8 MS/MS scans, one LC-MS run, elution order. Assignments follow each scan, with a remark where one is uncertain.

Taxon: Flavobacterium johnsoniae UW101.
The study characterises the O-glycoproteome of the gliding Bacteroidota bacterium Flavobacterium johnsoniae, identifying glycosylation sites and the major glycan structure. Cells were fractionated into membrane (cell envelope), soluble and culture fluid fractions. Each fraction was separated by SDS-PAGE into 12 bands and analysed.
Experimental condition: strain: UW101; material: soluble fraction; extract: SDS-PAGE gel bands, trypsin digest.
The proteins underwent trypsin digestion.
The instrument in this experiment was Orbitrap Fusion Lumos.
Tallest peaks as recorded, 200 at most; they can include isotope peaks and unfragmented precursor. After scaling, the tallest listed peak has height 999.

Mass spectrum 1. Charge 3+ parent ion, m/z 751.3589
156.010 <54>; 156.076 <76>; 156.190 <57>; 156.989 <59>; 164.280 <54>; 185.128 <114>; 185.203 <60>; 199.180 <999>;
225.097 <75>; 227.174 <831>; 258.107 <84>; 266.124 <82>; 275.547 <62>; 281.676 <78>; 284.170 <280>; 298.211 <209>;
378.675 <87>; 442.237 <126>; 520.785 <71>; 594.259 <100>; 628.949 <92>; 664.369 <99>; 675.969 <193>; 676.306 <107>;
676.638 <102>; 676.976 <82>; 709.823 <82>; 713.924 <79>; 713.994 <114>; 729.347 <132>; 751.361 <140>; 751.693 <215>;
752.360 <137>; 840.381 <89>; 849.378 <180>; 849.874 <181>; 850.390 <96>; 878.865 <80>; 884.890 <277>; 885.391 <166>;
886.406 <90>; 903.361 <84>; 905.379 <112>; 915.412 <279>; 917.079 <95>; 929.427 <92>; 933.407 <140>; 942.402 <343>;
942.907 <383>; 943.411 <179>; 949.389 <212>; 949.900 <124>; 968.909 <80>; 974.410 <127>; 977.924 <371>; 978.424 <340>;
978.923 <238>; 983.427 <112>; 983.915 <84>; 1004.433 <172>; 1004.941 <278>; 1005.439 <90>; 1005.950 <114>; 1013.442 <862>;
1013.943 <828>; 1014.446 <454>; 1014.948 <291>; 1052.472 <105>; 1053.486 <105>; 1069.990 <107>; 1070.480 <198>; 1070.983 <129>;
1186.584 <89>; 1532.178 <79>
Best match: unassigned

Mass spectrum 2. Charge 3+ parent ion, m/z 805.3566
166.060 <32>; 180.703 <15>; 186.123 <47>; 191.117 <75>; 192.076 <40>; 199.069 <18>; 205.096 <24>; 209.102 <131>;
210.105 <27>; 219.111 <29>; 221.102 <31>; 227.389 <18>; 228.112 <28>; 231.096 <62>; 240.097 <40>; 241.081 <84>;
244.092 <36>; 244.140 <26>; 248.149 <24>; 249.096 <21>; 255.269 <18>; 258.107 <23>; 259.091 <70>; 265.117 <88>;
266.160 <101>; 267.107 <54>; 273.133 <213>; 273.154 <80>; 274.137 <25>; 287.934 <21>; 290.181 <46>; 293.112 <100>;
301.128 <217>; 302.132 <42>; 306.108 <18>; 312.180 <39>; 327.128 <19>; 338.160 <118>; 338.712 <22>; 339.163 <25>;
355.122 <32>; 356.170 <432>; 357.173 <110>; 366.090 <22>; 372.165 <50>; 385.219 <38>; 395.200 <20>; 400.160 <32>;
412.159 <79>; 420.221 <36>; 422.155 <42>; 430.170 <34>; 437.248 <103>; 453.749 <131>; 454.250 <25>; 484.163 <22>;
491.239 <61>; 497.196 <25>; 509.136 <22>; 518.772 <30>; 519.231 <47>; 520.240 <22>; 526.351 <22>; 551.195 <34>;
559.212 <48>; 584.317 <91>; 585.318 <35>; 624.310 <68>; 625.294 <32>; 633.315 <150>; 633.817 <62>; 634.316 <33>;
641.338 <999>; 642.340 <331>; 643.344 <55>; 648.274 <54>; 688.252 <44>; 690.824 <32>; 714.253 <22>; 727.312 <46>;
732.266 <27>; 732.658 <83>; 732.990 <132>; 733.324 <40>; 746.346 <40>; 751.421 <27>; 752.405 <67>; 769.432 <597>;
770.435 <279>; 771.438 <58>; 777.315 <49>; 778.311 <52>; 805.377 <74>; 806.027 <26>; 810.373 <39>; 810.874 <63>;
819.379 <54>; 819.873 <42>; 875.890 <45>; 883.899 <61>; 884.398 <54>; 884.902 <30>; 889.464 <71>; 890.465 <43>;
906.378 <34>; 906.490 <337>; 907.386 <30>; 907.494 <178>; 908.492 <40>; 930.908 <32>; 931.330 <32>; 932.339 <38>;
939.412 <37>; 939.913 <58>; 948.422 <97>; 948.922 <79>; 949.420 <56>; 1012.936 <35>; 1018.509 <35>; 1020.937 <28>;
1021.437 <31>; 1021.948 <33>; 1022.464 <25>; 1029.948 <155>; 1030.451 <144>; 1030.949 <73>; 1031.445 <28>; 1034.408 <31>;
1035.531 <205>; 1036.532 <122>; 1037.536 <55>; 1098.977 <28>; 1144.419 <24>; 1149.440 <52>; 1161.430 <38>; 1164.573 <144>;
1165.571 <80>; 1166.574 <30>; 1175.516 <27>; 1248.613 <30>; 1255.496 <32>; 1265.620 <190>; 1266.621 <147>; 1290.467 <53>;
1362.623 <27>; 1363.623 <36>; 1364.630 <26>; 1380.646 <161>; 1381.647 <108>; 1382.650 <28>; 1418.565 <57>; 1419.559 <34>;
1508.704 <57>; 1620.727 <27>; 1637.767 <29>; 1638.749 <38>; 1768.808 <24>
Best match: FAHYEEEQDTEEHKGFFSR[Dimethyl]
Reliability: 90%
Runners-up: -
Modifications: dimethylation on R19
Backbone bonds with an ion: 16 of 18
Marked peaks:
186.123 y1-NH3
191.117 a2
205.096 internal-GF
209.102 internal-AH
210.105 internal-AH isotope
219.111 b2
231.096 internal-TE
240.097 internal-EQ-H2O
241.081 internal-EE-H2O
244.092 internal-QD
249.096 internal-EH-H2O
258.107 internal-EQ
259.091 internal-EE
265.117 internal-YE-CO
266.160 internal-HK
267.107 internal-EH
273.133 internal-HY-CO
273.154 y2-NH3
274.137 internal-HY-CO isotope
290.181 y2
293.112 internal-YE
301.128 internal-HY
302.132 internal-HY isotope
338.160 b3-H2O
339.163 b3-H2O isotope
356.170 b3
357.173 b3 isotope
372.165 internal-AHY
385.219 y6²⁺
395.200 internal-EHK
412.159 internal-HYE-H2O
420.221 y3-NH3
422.155 internal-YEE
430.170 internal-HYE
437.248 y3
453.749 y7²⁺
454.250 y7²⁺ isotope
491.239 a4
497.196 internal-TEEH
519.231 b4
551.195 internal-YEEE
559.212 internal-HYEE
584.317 y4
585.318 y4 isotope
624.310 y5-NH3
633.315 y10²⁺
633.817 y10²⁺ isotope
634.316 y10²⁺ 2nd isotope
641.338 y5
642.340 y5 isotope
643.344 y5 2nd isotope
648.274 b5
690.824 y11²⁺
732.658 y17³⁺
732.990 y17³⁺ isotope
733.324 y17³⁺ 2nd isotope
746.346 y12-NH3²⁺
751.421 y6-H2O
752.405 y6-NH3
769.432 y6
770.435 y6 isotope
771.438 y6 2nd isotope
777.315 b6
810.373 y13-H2O²⁺
810.874 y13-H2O²⁺ isotope
819.379 y13²⁺
883.899 y14²⁺
884.398 y14²⁺ isotope
884.902 y14²⁺ 2nd isotope
889.464 y7-NH3
890.465 y7-NH3 isotope
906.490 y7
907.494 y7 isotope
908.492 y7 2nd isotope
939.412 y15-H2O²⁺
939.913 y15-NH3²⁺
948.422 y15²⁺
948.922 y15²⁺ isotope
949.420 y15²⁺ 2nd isotope
1018.509 y8-NH3
1020.937 y16-H2O²⁺
1021.437 y16-H2O²⁺ isotope
1029.948 y16²⁺
1030.451 y16²⁺ isotope
1030.949 y16²⁺ 2nd isotope
1031.445 y16²⁺ 3rd isotope
1034.408 b8
1035.531 y8
1036.532 y8 isotope
1037.536 y8 2nd isotope
1149.440 b9
1164.573 y9
1165.571 y9 isotope
1166.574 y9 2nd isotope
1265.620 y10
1266.621 y10 isotope
1363.623 y11-NH3
1364.630 y11-NH3 isotope
1380.646 y11
1381.647 y11 isotope
1382.650 y11 2nd isotope
1508.704 y12
1620.727 y13-NH3

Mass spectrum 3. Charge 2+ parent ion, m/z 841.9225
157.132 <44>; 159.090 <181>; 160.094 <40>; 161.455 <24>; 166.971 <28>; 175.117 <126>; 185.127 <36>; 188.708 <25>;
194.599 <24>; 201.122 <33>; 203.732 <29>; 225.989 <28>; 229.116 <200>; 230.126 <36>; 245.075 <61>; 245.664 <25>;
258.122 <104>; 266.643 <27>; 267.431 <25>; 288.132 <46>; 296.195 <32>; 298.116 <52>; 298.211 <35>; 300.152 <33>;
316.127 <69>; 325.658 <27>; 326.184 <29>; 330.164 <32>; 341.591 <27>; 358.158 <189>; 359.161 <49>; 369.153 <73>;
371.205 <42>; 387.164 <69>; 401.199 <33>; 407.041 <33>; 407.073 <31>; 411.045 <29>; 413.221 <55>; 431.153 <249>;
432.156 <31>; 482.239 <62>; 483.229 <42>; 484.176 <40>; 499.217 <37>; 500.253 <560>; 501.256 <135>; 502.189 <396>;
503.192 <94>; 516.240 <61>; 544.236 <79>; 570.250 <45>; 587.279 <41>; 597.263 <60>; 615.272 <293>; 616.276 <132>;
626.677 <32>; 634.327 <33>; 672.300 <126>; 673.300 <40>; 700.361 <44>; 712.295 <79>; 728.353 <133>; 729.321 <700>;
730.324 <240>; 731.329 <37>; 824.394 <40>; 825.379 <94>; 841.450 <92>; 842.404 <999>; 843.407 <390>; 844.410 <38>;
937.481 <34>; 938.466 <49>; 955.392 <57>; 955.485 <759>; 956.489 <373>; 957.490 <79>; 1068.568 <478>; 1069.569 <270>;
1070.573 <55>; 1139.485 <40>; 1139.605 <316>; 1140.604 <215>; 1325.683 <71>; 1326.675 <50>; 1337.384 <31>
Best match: IDEWAIIIGGDSHTR
Reliability: 99%
Runners-up: -
Modifications: none
Backbone bonds with an ion: 11 of 14
Marked peaks:
157.132 internal-AI-CO
159.090 immonium W
160.094 immonium W isotope
175.117 y1
185.127 internal-AI
201.122 a2
229.116 b2
230.126 internal-WA-CO
245.075 internal-DE
258.122 internal-WA
288.132 internal-EW-CO
298.116 internal-EW-H2O
298.211 internal-AII
316.127 internal-EW
330.164 a3
358.158 b3
359.161 b3 isotope
369.153 internal-EWA-H2O
371.205 internal-WAI
387.164 internal-EWA
413.221 y3
431.153 internal-DEW
432.156 internal-DEW isotope
482.239 y4-H2O
483.229 y4-NH3
500.253 y4
501.256 y4 isotope
502.189 internal-DEWA
503.192 internal-DEWA isotope
516.240 a4
544.236 b4
587.279 a5
597.263 b5-H2O
615.272 b5
616.276 b5 isotope
672.300 y6
673.300 y6 isotope
700.361 a6
712.295 y7-NH3
728.353 b6
729.321 y7
730.324 y7 isotope
731.329 y7 2nd isotope
824.394 y8-H2O
825.379 y8-NH3
937.481 y9-H2O
938.466 y9-NH3
955.485 y9
956.489 y9 isotope
957.490 y9 2nd isotope
1068.568 b10
1069.569 b10 isotope
1070.573 b10 2nd isotope
1139.605 y11
1140.604 y11 isotope
1325.683 y12
1326.675 y12 isotope

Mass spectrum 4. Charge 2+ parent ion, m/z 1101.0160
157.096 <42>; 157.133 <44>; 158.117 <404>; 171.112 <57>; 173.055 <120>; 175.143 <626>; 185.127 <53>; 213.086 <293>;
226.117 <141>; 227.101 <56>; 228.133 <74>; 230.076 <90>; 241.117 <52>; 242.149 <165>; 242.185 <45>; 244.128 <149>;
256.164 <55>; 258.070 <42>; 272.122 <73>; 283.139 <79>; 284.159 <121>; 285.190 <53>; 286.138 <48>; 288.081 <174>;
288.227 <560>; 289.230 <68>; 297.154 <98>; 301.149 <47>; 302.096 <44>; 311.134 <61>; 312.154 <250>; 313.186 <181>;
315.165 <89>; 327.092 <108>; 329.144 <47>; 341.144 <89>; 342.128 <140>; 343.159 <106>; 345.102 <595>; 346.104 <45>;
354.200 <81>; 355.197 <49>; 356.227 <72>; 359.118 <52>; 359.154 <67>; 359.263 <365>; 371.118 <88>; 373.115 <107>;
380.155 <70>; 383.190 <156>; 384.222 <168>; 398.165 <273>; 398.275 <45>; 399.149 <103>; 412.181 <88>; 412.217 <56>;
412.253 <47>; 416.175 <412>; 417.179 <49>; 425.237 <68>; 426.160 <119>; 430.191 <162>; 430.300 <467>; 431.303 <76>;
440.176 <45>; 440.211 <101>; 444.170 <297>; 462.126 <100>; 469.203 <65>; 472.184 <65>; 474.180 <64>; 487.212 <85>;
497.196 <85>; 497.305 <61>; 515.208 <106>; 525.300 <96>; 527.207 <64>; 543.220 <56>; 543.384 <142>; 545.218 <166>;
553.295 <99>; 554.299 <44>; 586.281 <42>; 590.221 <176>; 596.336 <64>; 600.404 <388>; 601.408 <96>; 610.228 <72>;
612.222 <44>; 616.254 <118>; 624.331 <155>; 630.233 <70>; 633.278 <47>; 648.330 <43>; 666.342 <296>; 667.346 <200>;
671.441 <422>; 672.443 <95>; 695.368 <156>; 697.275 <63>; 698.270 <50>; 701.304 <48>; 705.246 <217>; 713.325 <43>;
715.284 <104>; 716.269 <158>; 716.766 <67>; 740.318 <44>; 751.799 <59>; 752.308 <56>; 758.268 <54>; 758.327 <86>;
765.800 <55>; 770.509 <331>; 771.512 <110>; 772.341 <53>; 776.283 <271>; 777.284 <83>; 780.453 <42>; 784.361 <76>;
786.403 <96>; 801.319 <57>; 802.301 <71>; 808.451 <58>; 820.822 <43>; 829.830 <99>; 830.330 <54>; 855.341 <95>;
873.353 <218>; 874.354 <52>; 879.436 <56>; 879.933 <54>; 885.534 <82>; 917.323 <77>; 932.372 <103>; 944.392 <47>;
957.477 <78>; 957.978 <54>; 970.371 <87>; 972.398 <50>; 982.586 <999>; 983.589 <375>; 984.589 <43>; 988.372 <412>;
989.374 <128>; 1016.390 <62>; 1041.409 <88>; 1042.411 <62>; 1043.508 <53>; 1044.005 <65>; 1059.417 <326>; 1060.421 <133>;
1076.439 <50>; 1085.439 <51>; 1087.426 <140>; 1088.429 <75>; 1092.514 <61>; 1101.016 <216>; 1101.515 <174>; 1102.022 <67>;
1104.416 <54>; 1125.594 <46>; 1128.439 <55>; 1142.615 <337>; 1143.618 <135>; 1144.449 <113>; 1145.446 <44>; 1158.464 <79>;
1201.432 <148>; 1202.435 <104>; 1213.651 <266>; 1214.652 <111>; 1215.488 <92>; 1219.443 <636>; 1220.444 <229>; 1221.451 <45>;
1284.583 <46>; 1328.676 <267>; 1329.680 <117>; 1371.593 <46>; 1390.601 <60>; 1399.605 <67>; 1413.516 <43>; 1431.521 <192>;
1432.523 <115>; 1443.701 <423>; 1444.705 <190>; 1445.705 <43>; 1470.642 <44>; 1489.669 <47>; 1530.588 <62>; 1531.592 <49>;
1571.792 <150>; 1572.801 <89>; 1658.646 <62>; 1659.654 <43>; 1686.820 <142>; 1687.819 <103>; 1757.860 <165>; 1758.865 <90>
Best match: no confident match

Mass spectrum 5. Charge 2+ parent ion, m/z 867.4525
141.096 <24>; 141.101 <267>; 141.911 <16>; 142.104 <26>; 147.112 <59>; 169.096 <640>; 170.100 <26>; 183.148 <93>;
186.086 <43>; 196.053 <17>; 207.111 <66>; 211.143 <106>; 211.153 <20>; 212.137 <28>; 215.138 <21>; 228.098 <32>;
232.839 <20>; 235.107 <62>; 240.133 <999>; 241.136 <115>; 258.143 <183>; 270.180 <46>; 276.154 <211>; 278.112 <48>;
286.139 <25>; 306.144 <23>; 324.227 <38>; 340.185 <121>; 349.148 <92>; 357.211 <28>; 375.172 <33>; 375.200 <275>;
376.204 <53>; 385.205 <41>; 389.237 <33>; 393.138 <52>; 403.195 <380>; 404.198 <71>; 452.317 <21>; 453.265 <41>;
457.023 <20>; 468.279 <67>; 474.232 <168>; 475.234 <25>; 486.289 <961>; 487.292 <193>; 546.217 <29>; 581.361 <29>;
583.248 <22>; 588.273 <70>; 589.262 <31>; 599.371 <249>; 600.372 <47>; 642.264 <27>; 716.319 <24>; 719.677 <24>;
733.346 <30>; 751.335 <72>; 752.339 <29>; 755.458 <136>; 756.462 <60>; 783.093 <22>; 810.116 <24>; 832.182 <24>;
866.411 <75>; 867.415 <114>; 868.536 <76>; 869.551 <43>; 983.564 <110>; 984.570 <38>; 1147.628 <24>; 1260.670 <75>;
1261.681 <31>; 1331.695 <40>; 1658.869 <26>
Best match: [Delta:H(2)C(2)]-AAAYANYDLGVLPIEK
Reliability: 90%
Runners-up: -
Modifications: an acetaldehyde adduct on the N-terminus
Backbone bonds with an ion: 12 of 15
Marked peaks:
141.101 a2
142.104 a2 isotope
147.112 y1
169.096 b2
170.100 b2 isotope
183.148 internal-LP-CO
186.086 internal-AN
207.111 internal-AY-CO
211.143 internal-LP
212.137 a3
235.107 internal-AY
240.133 b3
241.136 b3 isotope
258.143 y2-H2O
270.180 internal-LGV
276.154 y2
278.112 internal-NY
286.139 internal-DLG
306.144 internal-AAY
324.227 internal-LPI
340.185 internal-PIE
349.148 internal-YAN
375.200 a4
376.204 a4 isotope
385.205 internal-DLGV
389.237 y3
393.138 internal-NYD
403.195 b4
404.198 b4 isotope
453.265 internal-LPIE
468.279 y4-H2O
474.232 b5
475.234 b5 isotope
486.289 y4
487.292 y4 isotope
581.361 y5-H2O
588.273 b6
599.371 y5
600.372 y5 isotope
751.335 b7
752.339 b7 isotope
755.458 y7
756.462 y7 isotope
983.564 y9
984.570 y9 isotope
1260.670 y11
1261.681 y11 isotope

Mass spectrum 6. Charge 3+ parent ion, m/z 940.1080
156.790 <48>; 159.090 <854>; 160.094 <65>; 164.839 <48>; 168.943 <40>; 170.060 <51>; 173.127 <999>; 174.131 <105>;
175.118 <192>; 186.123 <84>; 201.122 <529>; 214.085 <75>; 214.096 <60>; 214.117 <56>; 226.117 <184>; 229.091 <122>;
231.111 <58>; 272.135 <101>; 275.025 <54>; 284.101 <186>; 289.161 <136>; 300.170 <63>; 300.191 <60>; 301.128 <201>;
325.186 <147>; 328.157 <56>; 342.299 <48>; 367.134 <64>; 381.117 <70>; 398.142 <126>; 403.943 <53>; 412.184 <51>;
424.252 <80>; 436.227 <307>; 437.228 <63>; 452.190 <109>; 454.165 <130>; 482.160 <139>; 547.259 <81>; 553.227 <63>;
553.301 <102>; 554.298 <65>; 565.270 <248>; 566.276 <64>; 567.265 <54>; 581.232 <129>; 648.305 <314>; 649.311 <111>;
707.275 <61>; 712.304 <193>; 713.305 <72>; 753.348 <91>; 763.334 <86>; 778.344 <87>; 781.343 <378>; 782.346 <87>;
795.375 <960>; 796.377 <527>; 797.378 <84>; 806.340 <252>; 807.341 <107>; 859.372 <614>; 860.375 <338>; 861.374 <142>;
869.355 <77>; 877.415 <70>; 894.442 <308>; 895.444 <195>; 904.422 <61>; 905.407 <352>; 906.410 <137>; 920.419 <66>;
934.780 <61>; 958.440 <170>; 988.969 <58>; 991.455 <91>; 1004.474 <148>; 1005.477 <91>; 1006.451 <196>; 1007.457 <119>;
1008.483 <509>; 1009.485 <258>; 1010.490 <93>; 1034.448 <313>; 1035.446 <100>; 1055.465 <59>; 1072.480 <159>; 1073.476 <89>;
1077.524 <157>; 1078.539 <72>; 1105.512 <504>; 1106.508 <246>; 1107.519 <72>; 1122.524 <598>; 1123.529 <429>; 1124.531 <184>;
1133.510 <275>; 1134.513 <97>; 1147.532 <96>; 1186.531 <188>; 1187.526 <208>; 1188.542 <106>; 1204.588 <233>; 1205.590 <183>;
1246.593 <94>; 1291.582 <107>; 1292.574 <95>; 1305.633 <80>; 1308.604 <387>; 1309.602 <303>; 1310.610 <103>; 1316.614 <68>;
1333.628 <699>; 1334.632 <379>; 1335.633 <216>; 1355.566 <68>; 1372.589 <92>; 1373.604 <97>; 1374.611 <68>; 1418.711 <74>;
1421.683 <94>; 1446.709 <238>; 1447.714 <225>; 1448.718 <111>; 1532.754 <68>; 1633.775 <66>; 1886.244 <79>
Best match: SLVNN[Deamidated]DHPQVVEIWNNVFM[Oxidation]EFNR
Reliability: 50%
Runners-up: SLVN[Deamidated]NDHPQVVEIWNNVFM[Oxidation]EFNR [50%]
Marked peaks for the first candidate:
159.090 immonium W
160.094 immonium W isotope
173.127 a2
174.131 a2 isotope
175.118 y1
186.123 internal-VN-CO
201.122 b2
214.117 internal-VN
226.117 internal-PQ
229.091 internal-NN
272.135 y2-NH3
289.161 y2
300.170 internal-IW
300.191 b3
301.128 internal-WN
325.186 internal-PQV
328.157 internal-NNV
424.252 internal-PQVV
436.227 y3
437.228 y3 isotope
482.160 internal-NN[Deamidated]DH
547.259 y4-H2O
565.270 y4
566.276 y4 isotope
648.305 y5-CH4SO
649.311 y5-CH4SO isotope
712.304 y5
713.305 y5 isotope
753.348 a7
763.334 b7-H2O
781.343 b7
782.346 b7 isotope
795.375 y6-CH4SO
796.377 y6-CH4SO isotope
797.378 y6-CH4SO 2nd isotope
859.372 y6
860.375 y6 isotope
861.374 y6 2nd isotope
894.442 y7-CH4SO
895.444 y7-CH4SO isotope
958.440 y7
1006.451 b9
1007.457 b9 isotope
1008.483 y8-CH4SO
1009.485 y8-CH4SO isotope
1010.490 y8-CH4SO 2nd isotope
1072.480 y8
1073.476 y8 isotope
1077.524 a10
1105.512 b10
1106.508 b10 isotope
1107.519 b10 2nd isotope
1122.524 y9-CH4SO
1123.529 y9-CH4SO isotope
1124.531 y9-CH4SO 2nd isotope
1186.531 y9
1187.526 y9 isotope
1204.588 b11
1205.590 b11 isotope
1305.633 a12
1308.604 y10-CH4SO
1309.602 y10-CH4SO isotope
1310.610 y10-CH4SO 2nd isotope
1316.614 b12-NH3
1333.628 b12
1334.632 b12 isotope
1335.633 b12 2nd isotope
1355.566 y10-NH3
1372.589 y10
1373.604 y10 isotope
1374.611 y10 2nd isotope
1418.711 a13
1421.683 y11-CH4SO
1446.709 b13
1447.714 b13 isotope
1448.718 b13 2nd isotope

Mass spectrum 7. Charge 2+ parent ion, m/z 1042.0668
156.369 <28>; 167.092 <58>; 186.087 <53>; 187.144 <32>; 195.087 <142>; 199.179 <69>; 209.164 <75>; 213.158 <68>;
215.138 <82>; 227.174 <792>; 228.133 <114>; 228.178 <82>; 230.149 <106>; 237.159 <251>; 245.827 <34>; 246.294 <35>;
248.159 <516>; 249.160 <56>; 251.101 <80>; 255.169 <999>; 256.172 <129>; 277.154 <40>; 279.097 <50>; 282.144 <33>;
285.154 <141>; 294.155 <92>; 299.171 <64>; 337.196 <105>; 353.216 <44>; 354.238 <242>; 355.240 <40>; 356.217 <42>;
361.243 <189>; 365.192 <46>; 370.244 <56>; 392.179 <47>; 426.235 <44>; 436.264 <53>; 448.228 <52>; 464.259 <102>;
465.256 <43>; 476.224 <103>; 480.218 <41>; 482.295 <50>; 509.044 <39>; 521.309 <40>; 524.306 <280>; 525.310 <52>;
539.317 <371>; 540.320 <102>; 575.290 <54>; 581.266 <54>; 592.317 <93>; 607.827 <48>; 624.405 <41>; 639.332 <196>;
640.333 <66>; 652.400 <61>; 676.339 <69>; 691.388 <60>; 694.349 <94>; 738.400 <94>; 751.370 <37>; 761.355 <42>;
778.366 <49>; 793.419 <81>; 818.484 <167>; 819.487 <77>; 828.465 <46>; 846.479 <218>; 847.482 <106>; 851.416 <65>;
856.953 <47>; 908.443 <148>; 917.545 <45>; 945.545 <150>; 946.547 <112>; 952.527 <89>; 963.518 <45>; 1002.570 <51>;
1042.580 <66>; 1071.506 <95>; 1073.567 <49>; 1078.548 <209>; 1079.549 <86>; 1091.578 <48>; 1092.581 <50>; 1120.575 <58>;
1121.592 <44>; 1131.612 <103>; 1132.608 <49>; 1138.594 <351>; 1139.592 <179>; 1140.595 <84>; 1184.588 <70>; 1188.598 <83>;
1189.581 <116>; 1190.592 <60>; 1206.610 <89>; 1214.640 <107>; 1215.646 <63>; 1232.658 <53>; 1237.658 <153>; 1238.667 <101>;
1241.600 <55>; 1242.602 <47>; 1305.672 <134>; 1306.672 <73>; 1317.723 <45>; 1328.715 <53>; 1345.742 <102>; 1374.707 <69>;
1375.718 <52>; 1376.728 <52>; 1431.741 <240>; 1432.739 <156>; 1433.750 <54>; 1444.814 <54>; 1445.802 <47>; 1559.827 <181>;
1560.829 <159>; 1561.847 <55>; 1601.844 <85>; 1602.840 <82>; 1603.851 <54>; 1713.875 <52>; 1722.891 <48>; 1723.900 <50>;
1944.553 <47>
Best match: [Acetyl]-VLVQGIGHVGETLVDYLTK
Reliability: 80%
Runners-up: -
Marked peaks:
167.092 internal-GH-CO
186.087 internal-QG
187.144 internal-TL-CO
195.087 internal-GH
213.158 internal-LV
215.138 internal-TL
227.174 a2
228.133 internal-VQ
228.178 a2 isotope
230.149 y2-H2O
237.159 b2-H2O
248.159 y2
249.160 internal-YL-CO
251.101 internal-DY-CO
255.169 b2
256.172 b2 isotope
277.154 internal-YL
279.097 internal-DY
285.154 internal-VQG
294.155 internal-GHV
299.171 internal-QGI
354.238 b3
355.240 b3 isotope
361.243 y3
365.192 internal-GIGH
392.179 internal-DYL
482.295 b4
521.309 b5-H2O
524.306 y4
525.310 y4 isotope
539.317 b5
540.320 b5 isotope
607.827 b12-H2O²⁺
624.405 a6
639.332 y5
640.333 y5 isotope
652.400 b6
738.400 y6
818.484 a8
819.487 a8 isotope
828.465 b8-H2O
846.479 b8
847.482 b8 isotope
945.545 b9
946.547 b9 isotope
952.527 y8
1002.570 b10
1120.575 y10-H2O
1131.612 b11
1132.608 b11 isotope
1138.594 y10
1139.592 y10 isotope
1140.595 y10 2nd isotope
1214.640 b12-H2O
1215.646 b12-H2O isotope
1232.658 b12
1237.658 y11
1238.667 y11 isotope
1328.715 b13-NH3
1345.742 b13
1431.741 y13
1432.739 y13 isotope
1433.750 y13 2nd isotope
1444.814 b14
1559.827 b15
1560.829 b15 isotope
1601.844 y15
1602.840 y15 isotope
1603.851 y15 2nd isotope
1722.891 b16
1723.900 b16 isotope

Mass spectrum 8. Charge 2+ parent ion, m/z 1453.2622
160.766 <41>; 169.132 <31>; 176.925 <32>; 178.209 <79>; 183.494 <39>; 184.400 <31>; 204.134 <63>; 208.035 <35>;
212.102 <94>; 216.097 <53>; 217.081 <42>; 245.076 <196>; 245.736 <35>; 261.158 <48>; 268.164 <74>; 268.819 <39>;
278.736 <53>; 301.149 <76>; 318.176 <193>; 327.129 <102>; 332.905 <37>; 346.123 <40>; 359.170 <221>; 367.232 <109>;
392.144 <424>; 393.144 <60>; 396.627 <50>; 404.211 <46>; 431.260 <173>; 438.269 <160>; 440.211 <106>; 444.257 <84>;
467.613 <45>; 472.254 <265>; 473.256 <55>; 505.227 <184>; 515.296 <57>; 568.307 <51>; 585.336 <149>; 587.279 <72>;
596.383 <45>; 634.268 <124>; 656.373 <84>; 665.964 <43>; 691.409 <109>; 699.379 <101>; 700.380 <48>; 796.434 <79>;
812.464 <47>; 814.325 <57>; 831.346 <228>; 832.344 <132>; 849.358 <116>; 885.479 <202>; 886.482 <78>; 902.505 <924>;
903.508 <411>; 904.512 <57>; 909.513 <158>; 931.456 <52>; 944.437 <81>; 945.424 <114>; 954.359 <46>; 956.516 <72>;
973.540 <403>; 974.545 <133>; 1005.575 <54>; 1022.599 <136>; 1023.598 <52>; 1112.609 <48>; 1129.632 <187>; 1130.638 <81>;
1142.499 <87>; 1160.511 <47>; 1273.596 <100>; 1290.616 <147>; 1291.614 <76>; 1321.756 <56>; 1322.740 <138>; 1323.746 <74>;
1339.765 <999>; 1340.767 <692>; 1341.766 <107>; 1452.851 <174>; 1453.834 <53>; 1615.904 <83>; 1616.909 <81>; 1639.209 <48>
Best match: DEFIENTITNLYIPLGVAPNFLINGK
Reliability: 99%
Runners-up: -
Modifications: none
Backbone bonds with an ion: 14 of 25
Marked peaks:
204.134 y2
212.102 internal-PN
216.097 internal-NT
217.081 a2
245.076 b2
261.158 internal-FI
268.164 internal-PLG
301.149 y3-NH3
318.176 y3
359.170 internal-PNF
367.232 internal-PLGV
392.144 b3
393.144 b3 isotope
431.260 y4
438.269 internal-PLGVA
472.254 internal-PNFL
473.256 internal-PNFL isotope
505.227 b4
585.336 internal-PNFLI
634.268 b5
691.409 y6
699.379 internal-PNFLIN
700.380 internal-PNFLIN isotope
831.346 b7-H2O
832.344 b7-H2O isotope
849.358 b7
885.479 y8-NH3
886.482 y8-NH3 isotope
902.505 y8
903.508 y8 isotope
904.512 y8 2nd isotope
944.437 b8-H2O
945.424 b8-NH3
956.516 y9-NH3
973.540 y9
974.545 y9 isotope
1112.609 y11-NH3
1129.632 y11
1130.638 y11 isotope
1160.511 b10-NH3
1273.596 b11-NH3
1290.616 b11
1291.614 b11 isotope
1322.740 y13-NH3
1323.746 y13-NH3 isotope
1339.765 y13
1340.767 y13 isotope
1341.766 y13 2nd isotope
1615.904 y15
1616.909 y15 isotope